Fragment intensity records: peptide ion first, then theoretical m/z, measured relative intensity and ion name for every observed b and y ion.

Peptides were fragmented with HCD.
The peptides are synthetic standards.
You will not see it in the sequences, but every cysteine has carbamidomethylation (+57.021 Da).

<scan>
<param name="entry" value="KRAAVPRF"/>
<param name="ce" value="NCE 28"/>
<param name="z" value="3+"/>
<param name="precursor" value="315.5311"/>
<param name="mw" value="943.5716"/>
<mzs>166.086 210.124 214.142 263.677 322.187 356.240 408.746 419.240 427.278 518.309 526.346 589.346 660.383</mzs>
<intensities>1 12 3 1 7 1 6 100 11 5 1 1 1</intensities>
<ion>"y1" "y3^2" "b4^2" "b5^2" "y2" "b3" "y7^2" "y3" "b4" "y4" "b5" "y5" "y6"</ion>
</scan>

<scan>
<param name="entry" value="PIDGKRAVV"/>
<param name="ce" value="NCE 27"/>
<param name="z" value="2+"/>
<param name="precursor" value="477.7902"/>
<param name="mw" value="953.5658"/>
<mzs>118.086 211.144 315.208 326.171 369.716 372.722 383.193 419.251 429.264 444.293 511.287 572.388 629.409 744.436 857.520</mzs>
<intensities>2 24 1 13 2 9 3 31 18 3 1 2 25 100 21</intensities>
<ion>"y1" "b2" "y6^2" "b3" "b7^2" "y7^2" "b4" "b8^2" "y8^2" "y4" "b5" "y5" "y6" "y7" "y8"</ion>
</scan>

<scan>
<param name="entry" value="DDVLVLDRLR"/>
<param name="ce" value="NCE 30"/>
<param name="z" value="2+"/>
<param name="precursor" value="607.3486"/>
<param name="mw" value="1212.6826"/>
<mzs>175.119 231.061 288.203 330.130 386.245 442.787 443.214 444.304 492.322 542.282 549.835 559.331 672.415 771.484 884.568</mzs>
<intensities>16 7 9 29 7 9 20 28 100 18 84 8 7 12 7</intensities>
<ion>"y1" "b2" "y2" "b3" "y6^2" "y7^2" "b4" "y3" "y8^2" "b5" "y9^2" "y4" "y5" "y6" "y7"</ion>
</scan>

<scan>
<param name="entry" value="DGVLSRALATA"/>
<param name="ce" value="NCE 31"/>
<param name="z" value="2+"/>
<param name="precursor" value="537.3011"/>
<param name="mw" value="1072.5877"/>
<mzs>173.056 191.103 262.140 272.124 350.193 385.208 406.735 446.261 492.777 602.362 628.341 689.394 699.378 802.478 812.462 883.500 901.547 984.547</mzs>
<intensities>12 56 8 53 2 4 4 5 4 7 8 49 18 100 44 76 3 4</intensities>
<ion>"b2" "y2" "y3" "b3" "b7^2" "b4" "b8^2" "y5" "b10^2" "y6" "b6" "y7" "b7" "y8" "b8" "b9" "y9" "b10"</ion>
</scan>

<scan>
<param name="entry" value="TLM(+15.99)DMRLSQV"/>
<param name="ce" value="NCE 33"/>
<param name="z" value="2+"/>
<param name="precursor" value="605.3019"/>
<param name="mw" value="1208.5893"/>
<mzs>118.086 215.139 246.145 333.177 602.362 733.403 764.343 848.429 964.459 995.465</mzs>
<intensities>20 56 10 8 18 64 11 71 29 100</intensities>
<ion>"y1" "b2" "y2" "y3" "y5" "y6" "b6" "y7" "b8" "y8"</ion>
</scan>

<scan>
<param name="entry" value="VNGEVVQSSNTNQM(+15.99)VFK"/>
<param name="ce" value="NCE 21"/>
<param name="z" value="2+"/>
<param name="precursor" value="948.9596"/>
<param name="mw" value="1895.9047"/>
<mzs>147.113 214.119 271.140 294.181 393.250 400.183 499.251 540.285 598.320 650.304 668.344 699.838 726.378 749.372 782.387 813.410 842.404 883.434 899.425 900.442 997.477 1014.485 1084.509 1115.533 1171.541 1299.600 1357.634 1398.668 1497.737 1504.670 1603.738 1750.807</mzs>
<intensities>11 8 3 31 14 50 61 14 39 6 11 6 39 6 17 14 28 19 8 6 25 6 44 6 100 94 6 69 17 6 11 6</intensities>
<ion>"y1" "b2" "b3" "y2" "y3" "b4" "b5" "y4" "b6" "y11^2" "y5" "y12^2" "b7" "y13^2" "y6" "b8" "y15^2" "y7" "y16^2" "b9" "y8" "b10" "y9" "b11" "y10" "y11" "b13" "y12" "y13" "b14" "b15" "b16"</ion>
</scan>

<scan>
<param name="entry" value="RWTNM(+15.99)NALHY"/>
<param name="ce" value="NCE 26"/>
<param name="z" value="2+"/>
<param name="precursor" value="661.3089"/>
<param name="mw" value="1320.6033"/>
<mzs>319.140 410.182 432.224 445.701 503.261 570.772 705.314 819.357 890.394 1003.478</mzs>
<intensities>75 5 7 16 2 96 2 4 16 100</intensities>
<ion>"y2" "b6^2" "y3" "b7^2" "y4" "b9^2" "b5" "b6" "b7" "b8"</ion>
</scan>

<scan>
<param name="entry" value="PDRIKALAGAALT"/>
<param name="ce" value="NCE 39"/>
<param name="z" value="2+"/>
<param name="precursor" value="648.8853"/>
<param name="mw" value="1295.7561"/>
<mzs>120.066 213.087 233.150 341.206 369.188 397.748 433.266 461.777 482.272 497.296 532.814 589.356 610.367 681.404 794.488 865.525 922.547 993.584 1064.621</mzs>
<intensities>31 9 47 50 65 32 63 50 31 100 38 3 46 72 52 49 30 46 53</intensities>
<ion>"y1" "b2" "y2" "b6^2" "b3" "b7^2" "b8^2" "b9^2" "b4" "b10^2" "b11^2" "b12^2" "b5" "b6" "b7" "b8" "b9" "b10" "b11"</ion>
</scan>

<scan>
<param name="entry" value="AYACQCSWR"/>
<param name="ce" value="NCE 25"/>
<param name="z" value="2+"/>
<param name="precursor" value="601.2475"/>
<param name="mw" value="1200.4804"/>
<mzs>175.119 235.108 306.145 361.198 368.663 448.230 448.679 466.175 484.197 565.729 594.234 608.261 736.320 754.265 896.350 967.387</mzs>
<intensities>10 50 17 6 3 12 26 4 40 18 4 26 40 2 53 100</intensities>
<ion>"y1" "b2" "b3" "y2" "y5^2" "y3" "y6^2" "b4" "y7^2" "y8^2" "b5" "y4" "y5" "b6" "y6" "y7"</ion>
</scan>

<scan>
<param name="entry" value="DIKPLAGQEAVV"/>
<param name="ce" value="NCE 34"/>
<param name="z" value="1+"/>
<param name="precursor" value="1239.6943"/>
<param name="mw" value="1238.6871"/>
<mzs>217.155 229.118 357.213 454.266 567.350 602.314 638.387 673.352 695.409 823.467 883.488 952.510 1011.583 1023.547 1122.615 1124.667</mzs>
<intensities>2 5 8 19 29 2 51 6 15 21 100 28 30 33 32 13</intensities>
<ion>"y2" "b2" "b3" "b4" "b5" "y6" "b6" "y7" "b7" "b8" "y9" "b9" "y10" "b10" "b11" "y11"</ion>
</scan>

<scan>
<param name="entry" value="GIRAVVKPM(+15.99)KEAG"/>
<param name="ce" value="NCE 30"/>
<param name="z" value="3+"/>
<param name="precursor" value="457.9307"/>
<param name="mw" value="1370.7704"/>
<mzs>147.076 249.163 324.655 327.214 388.702 398.251 404.214 438.236 497.319 548.837 551.249 596.388 613.358 648.302 724.483</mzs>
<intensities>17 3 48 3 7 3 10 10 48 14 3 100 10 48 38</intensities>
<ion>"y2" "b5^2" "y6^2" "b3" "y7^2" "b4" "y4" "y8^2" "b5" "b10^2" "y5" "b6" "b11^2" "y6" "b7"</ion>
</scan>

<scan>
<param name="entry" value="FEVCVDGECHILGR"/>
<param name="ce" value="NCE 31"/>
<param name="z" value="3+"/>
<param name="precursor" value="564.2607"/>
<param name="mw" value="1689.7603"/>
<mzs>175.119 232.140 277.118 298.187 345.224 376.187 378.203 458.309 471.235 528.748 536.217 578.282 595.367 658.298 707.832 755.398 772.353 884.441 941.462 1056.489 1155.557 1315.588</mzs>
<intensities>6 27 100 2 35 7 10 18 31 41 2 49 18 91 47 19 5 6 28 54 23 3</intensities>
<ion>"y1" "y2" "b2" "y5^2" "y3" "b3" "y6^2" "y4" "y8^2" "y9^2" "b4" "y10^2" "y5" "y11^2" "y12^2" "y6" "y13^2" "y7" "y8" "y9" "y10" "y11"</ion>
</scan>

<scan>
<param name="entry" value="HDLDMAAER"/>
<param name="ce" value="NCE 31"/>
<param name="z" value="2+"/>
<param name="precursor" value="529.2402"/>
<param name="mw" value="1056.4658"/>
<mzs>175.119 253.093 304.162 366.177 375.199 446.236 481.204 577.276 612.245 683.282 692.303 754.319 805.387 883.361 920.414</mzs>
<intensities>26 100 2 11 5 10 19 43 5 5 32 6 84 5 98</intensities>
<ion>"y1" "b2" "y2" "b3" "y3" "y4" "b4" "y5" "b5" "b6" "y6" "b7" "y7" "b8" "y8"</ion>
</scan>

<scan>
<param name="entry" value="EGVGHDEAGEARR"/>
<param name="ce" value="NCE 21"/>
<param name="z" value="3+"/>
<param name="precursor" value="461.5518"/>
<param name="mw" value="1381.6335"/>
<mzs>175.119 187.071 201.632 286.140 330.183 394.704 452.218 520.747 549.258 595.247 598.792 627.303 724.290 981.391</mzs>
<intensities>3 16 19 5 16 14 27 27 100 5 8 8 3 3</intensities>
<ion>"y1" "b2" "y3^2" "b3" "y6^2" "y7^2" "y8^2" "y9^2" "y10^2" "b6" "y11^2" "y12^2" "b7" "b10"</ion>
</scan>